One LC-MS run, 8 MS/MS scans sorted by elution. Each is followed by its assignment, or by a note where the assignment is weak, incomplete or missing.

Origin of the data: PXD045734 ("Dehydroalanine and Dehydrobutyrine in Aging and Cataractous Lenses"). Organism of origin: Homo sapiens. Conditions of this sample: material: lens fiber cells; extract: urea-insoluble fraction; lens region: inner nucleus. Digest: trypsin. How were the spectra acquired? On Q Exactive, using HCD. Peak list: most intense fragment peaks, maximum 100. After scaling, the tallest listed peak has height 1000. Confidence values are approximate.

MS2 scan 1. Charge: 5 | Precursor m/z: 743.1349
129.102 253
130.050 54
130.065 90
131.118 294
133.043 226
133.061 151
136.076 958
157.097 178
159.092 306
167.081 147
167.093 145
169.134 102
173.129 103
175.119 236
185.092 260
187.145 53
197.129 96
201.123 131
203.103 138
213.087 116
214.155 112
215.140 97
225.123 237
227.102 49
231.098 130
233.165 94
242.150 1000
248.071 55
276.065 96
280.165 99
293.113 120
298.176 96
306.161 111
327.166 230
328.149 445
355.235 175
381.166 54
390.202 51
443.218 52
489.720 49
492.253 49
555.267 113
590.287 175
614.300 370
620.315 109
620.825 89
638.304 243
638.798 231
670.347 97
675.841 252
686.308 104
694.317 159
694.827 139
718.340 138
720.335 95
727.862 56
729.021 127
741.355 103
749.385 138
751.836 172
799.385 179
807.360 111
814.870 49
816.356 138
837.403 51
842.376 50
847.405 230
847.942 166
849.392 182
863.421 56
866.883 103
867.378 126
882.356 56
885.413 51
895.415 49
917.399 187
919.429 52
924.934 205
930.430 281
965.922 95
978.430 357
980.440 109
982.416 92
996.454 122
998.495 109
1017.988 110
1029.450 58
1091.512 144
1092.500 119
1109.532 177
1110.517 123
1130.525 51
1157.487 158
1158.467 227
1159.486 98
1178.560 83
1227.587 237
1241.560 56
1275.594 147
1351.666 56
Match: none found

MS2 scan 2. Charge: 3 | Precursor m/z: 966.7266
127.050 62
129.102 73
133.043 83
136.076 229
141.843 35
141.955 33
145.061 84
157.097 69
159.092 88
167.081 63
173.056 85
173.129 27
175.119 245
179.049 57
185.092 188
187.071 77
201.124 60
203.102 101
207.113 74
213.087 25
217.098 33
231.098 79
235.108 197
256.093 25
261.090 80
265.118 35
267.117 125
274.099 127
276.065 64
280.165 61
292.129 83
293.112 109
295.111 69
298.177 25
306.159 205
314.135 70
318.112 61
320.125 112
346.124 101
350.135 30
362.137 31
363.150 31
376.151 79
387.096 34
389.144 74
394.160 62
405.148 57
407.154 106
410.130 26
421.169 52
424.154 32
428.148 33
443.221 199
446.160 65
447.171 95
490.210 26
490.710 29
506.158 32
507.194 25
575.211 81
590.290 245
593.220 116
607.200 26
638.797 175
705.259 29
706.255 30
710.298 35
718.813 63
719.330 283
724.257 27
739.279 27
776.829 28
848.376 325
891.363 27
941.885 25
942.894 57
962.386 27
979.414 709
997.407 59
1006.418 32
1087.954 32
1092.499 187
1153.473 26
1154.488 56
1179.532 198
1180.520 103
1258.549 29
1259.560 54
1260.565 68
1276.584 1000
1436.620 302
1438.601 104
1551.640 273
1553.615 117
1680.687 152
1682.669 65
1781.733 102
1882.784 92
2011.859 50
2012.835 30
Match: GDFSGQ[+0.9840]MYETTEDC[+57.0215]PSIMEQ[+0.9840]FHMR
Match confidence: 65%
Close rivals: GDFSGQMYETTEDC[+57.0215]PSIMEQ[+0.9840]FHMR selected as M+1, probability 35%
Explained peaks (top candidate):
133.043 C(cam) immonium
136.076 Y immonium
145.061 a2
157.097 int PS-CO
167.081 int PS-H2O
173.056 b2
173.129 int SI-CO
175.119 y1
185.092 int PS
187.071 int GQ[+0.9840]
201.124 int SI
203.102 int TT
207.113 int FS-CO
213.087 int ET-H2O
217.098 int FS-H2O
231.098 int ET
235.108 int FS
261.090 int Q[+0.9840]M
265.118 int YE-CO
267.117 int MY-CO
276.065 int DC[+57.0215]
280.165 int PSI-H2O
292.129 a3
293.112 int YE
295.111 int MY
298.177 int PSI
306.159 y2
318.112 int GQ[+0.9840]M
320.125 b3
346.124 int TED
350.135 int DFS
376.151 int YET-H2O
389.144 b4-H2O
394.160 int YET
405.148 int SGQ[+0.9840]M
407.154 b4
424.154 int Q[+0.9840]MY
443.221 y3
447.171 int TTED
490.210 y7²⁺
490.710 y7²⁺ isotope
506.158 int TEDC[+57.0215]
575.211 b6-H2O
590.290 y4
593.220 b6
638.797 y10²⁺
706.255 b7-H2O
710.298 y11-NH3²⁺
718.813 y11²⁺
719.330 y5
724.257 b7
848.376 y6
891.363 y14²⁺
941.885 y15²⁺
962.386 y7-NH3
979.414 y7
997.407 y16-H2O²⁺
1006.418 y16²⁺
1087.954 y17²⁺
1092.499 y8
1153.473 y18²⁺
1179.532 y9
1259.560 y10-NH3
1260.565 y10-NH3 isotope
1276.584 y10
1436.620 y11
1551.640 y12
1680.687 y13
1781.733 y14
1882.784 y15

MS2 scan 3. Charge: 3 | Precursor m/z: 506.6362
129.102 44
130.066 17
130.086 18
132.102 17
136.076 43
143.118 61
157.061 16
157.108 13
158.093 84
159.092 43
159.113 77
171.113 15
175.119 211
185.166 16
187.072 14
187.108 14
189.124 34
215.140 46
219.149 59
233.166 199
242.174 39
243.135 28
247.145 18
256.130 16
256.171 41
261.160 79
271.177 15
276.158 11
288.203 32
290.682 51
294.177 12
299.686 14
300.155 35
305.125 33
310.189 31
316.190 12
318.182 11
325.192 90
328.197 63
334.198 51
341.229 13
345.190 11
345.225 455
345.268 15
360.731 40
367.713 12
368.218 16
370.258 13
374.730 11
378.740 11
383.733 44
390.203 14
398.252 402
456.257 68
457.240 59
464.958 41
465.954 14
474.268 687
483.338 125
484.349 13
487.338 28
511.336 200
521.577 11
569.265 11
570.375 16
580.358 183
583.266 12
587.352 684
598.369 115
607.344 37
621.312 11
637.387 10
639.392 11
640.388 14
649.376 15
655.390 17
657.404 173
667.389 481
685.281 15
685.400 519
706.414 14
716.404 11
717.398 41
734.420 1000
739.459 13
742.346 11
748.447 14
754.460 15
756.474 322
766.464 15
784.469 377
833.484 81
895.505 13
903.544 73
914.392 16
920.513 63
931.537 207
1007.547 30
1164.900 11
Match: RALGISSVFLQ[+0.9840]GLR
Match confidence: 99%
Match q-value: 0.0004
Residues the ladder does not order: R1-L3
Explained peaks:
143.118 int LG-CO
157.108 y1-H2O
158.093 y1-NH3
159.113 int SV-CO
171.113 int LG
175.119 y1
187.072 int Q[+0.9840]G
187.108 int SV
215.140 int LQ[+0.9840]-CO
219.149 int VF-CO
233.166 int FL-CO
243.135 int LQ[+0.9840]
247.145 int VF
256.171 b5²⁺
261.160 int FL
271.177 y2-NH3
288.203 y2
290.682 b6-H2O²⁺
294.177 y5²⁺
299.686 b6²⁺
300.155 int LQ[+0.9840]G
328.197 y3-NH3
334.198 b7-H2O²⁺
341.229 b3
345.225 y3
367.713 y6²⁺
370.258 a4
383.733 b8-H2O²⁺
390.203 int FLQ[+0.9840]
398.252 b4
456.257 y4-H2O
457.240 y4-NH3
474.268 y4
483.338 a5
511.336 b5
570.375 a6
580.358 b6-H2O
587.352 y5
598.369 b6
657.404 a7
667.389 b7-H2O
685.400 b7
717.398 y6-NH3
734.420 y6
756.474 a8
766.464 b8-H2O
784.469 b8
833.484 y7
903.544 a9
920.513 y8
931.537 b9
1007.547 y9

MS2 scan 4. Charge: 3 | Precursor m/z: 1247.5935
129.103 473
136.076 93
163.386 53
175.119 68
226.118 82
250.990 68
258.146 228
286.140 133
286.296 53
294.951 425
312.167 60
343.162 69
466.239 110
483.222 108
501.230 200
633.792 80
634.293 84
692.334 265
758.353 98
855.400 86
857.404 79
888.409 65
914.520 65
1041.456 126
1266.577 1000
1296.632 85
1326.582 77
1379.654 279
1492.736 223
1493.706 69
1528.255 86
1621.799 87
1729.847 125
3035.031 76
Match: [+57.0215]-VEGGTWAVYERPNFAGYMYILPQGEYPEYQR
Match confidence: 35%
Explained peaks:
129.103 a1
136.076 Y immonium
175.119 y1
226.118 int PQ
258.146 a2
286.140 b2
343.162 b3
466.239 y3
483.222 b5-H2O
501.230 b5
633.792 y10²⁺
634.293 y10²⁺ isotope
692.334 y5
758.353 b7
855.400 y6
857.404 b8
1041.456 y8
1266.577 y10
1296.632 y21²⁺
1379.654 y11
1492.736 y12

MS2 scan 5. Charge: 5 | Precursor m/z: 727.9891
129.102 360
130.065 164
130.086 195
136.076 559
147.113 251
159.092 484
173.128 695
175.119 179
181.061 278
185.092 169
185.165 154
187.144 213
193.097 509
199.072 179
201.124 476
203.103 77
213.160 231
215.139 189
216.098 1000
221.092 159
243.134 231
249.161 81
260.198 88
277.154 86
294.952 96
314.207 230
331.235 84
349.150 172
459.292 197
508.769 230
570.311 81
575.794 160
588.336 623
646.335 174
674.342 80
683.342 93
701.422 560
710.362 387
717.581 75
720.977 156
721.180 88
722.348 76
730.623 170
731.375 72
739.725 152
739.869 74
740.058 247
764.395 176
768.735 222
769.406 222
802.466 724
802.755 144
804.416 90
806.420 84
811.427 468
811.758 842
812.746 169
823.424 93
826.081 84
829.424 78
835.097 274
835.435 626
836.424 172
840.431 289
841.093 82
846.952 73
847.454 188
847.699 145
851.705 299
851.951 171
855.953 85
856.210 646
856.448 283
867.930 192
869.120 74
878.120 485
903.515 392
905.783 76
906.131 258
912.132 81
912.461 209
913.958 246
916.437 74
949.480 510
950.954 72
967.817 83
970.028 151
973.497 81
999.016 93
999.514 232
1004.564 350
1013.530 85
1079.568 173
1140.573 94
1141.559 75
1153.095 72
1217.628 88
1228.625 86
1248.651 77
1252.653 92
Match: SQLEEGREVLSHLQ[+0.9840]AQ[+0.9840]RVELQAQTTTLEQAIK
Match confidence: 65%
Close rivals: SQLEEGREVLSHLQ[+0.9840]AQRVELQ[+0.9840]AQTTTLEQAIK, probability 15%; SQLEEGREVLSHLQ[+0.9840]AQRVELQAQTTTLEQAIK selected as M+1, probability 5%
Explained peaks (top candidate):
129.102 y1-H2O
130.086 y1-NH3
147.113 y1
199.072 b2-NH3
216.098 b2
260.198 y2
314.207 y3-NH3
331.235 y3
459.292 y4
588.336 y5
674.342 b12-H2O²⁺
683.342 b12²⁺
701.422 y6
731.375 b19³⁺
802.466 y7
804.416 b14²⁺
811.758 b21³⁺
835.435 b22³⁺
878.120 b23³⁺
903.515 y8
973.497 b17-H2O²⁺
1004.564 y9
1079.568 y19²⁺
1153.095 b20²⁺
1228.625 b11
1252.653 b22²⁺

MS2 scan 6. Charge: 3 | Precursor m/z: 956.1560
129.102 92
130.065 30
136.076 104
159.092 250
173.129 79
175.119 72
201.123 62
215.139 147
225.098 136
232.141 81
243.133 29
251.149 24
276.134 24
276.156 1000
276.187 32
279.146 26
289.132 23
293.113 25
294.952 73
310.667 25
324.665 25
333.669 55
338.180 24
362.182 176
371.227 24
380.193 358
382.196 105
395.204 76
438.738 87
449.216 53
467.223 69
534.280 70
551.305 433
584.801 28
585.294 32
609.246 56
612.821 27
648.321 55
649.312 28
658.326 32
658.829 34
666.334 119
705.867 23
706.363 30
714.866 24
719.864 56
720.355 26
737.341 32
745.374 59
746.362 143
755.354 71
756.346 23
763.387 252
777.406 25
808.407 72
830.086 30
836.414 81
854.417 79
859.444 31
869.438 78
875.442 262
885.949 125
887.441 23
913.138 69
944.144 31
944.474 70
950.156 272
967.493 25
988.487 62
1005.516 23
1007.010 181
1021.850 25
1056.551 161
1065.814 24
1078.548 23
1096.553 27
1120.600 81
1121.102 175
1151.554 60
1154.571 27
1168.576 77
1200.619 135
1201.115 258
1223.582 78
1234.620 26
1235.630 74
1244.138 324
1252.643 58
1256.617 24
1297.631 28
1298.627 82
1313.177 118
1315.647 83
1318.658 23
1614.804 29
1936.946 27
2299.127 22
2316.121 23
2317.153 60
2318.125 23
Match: EIHSC[+57.0215]KVLEGVWIFYELPN[+0.9840]YRGR
Match confidence: 99%
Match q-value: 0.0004
Residues the ladder does not order: G10-V11, Y20-R21
Explained peaks:
136.076 Y immonium
159.092 W immonium
175.119 y1
215.139 a2
225.098 int HS
232.141 y2
243.133 b2
251.149 int IH
276.156 y4²⁺
289.132 int C[+57.0215]K
293.113 int YE
333.669 y5²⁺
338.180 int IHS
362.182 b3-H2O
380.193 b3
382.196 y6²⁺
438.738 y7²⁺
449.216 b4-H2O
467.223 b4
534.280 y4-NH3
551.305 y4
584.801 y9²⁺
609.246 b5-H2O
649.312 y5-NH3
658.326 y10²⁺
658.829 y10²⁺ isotope
666.334 y5
705.867 y11-H2O²⁺
706.363 y11-NH3²⁺
714.866 y11²⁺
719.864 b12²⁺
737.341 b6-H2O
746.362 y6-NH3
755.354 b6
763.387 y6
836.414 b7-H2O
854.417 b7
859.444 y7-NH3
875.442 y21³⁺
885.949 y14²⁺
913.138 y22³⁺
950.156 precursor-H2O³⁺
967.493 b8
988.487 y8-NH3
1005.516 y8
1007.010 y16²⁺
1056.551 y17²⁺
1078.548 b9-H2O
1096.553 b9
1120.600 y18²⁺
1121.102 y18²⁺ isotope
1151.554 y9-NH3
1168.576 y9
1200.619 y19²⁺
1201.115 y19²⁺ isotope
1234.620 b11-H2O
1235.630 b11-NH3
1244.138 y20²⁺
1252.643 b11
1297.631 y10-H2O
1298.627 y10-NH3
1315.647 y10
1614.804 y12
2299.127 b19-NH3
2316.121 b19

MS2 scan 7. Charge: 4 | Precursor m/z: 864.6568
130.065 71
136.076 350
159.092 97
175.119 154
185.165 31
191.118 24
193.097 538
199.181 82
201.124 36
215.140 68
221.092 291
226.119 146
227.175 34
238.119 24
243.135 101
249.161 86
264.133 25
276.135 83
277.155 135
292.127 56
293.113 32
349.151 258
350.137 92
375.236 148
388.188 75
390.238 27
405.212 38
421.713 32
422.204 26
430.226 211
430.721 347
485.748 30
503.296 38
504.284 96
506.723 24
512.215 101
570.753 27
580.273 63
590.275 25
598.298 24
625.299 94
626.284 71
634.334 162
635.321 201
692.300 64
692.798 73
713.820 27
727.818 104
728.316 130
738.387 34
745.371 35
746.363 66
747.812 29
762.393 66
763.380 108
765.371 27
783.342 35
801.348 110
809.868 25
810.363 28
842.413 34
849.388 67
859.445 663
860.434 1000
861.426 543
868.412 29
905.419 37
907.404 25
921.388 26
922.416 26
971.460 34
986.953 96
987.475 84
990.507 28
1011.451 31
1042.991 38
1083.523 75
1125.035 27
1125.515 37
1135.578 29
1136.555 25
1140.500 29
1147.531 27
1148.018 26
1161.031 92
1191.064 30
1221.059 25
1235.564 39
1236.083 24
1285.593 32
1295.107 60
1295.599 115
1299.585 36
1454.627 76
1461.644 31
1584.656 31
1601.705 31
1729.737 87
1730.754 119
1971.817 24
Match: GYQYLLEPGDFRHWN[+0.9840]EWGAFQPQMQ[+0.9840]SLR
Match confidence: 55%
Close rivals: GYQYLLEPGDFRHWN[+0.9840]EWGAFQPQ[+0.9840]MQSLR, probability 30%
Explained peaks (top candidate):
136.076 Y immonium
159.092 W immonium
175.119 y1
193.097 a2
199.181 int LL-CO
201.124 int SL
215.140 int LE-CO
221.092 b2
226.119 int QP
227.175 int LL
243.135 int LE
249.161 int YL-CO
276.135 int FQ
277.155 int YL
349.151 b3
375.236 y3
390.238 int YLL
405.212 int QYL
421.713 y7-H2O²⁺
422.204 y7-NH3²⁺
430.721 y7²⁺
485.748 y8-H2O²⁺
504.284 y4
512.215 b4
625.299 b5
635.321 y5
738.387 b6
745.371 y6-H2O
746.363 y6-NH3
763.380 y6
842.413 y7-H2O
860.434 y7
971.460 y8-NH3
1125.515 b18²⁺
1135.578 y9
1161.031 b19²⁺
1295.107 y21²⁺
1295.599 y21²⁺ isotope

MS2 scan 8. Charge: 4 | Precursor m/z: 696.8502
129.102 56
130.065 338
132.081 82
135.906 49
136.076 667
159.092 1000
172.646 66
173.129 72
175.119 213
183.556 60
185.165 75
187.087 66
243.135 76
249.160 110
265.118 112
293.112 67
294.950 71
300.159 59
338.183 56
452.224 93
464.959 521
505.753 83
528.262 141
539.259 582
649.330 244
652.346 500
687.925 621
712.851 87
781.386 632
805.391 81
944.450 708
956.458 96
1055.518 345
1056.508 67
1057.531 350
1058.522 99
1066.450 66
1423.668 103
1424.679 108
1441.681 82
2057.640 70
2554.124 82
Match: FN[+0.9840]EIHSLNVLEGSWVLYELSNYR selected as M+1
Match confidence: 60%
Close rivals: FNEIHSLN[+0.9840]VLEGSWVLYELSNYR selected as M+1, probability 30%
Explained peaks (top candidate):
136.076 Y immonium
159.092 W immonium
175.119 y1
243.135 int EI
265.118 int YE-CO
293.112 int YE
300.159 int LEG
338.183 y2
452.224 y3
528.262 b9²⁺
539.259 y4
649.330 b11²⁺
652.346 y5
781.386 y6
805.391 b14-H2O²⁺
944.450 y7
956.458 b8
1055.518 b9
1057.531 y8
1424.679 b13-NH3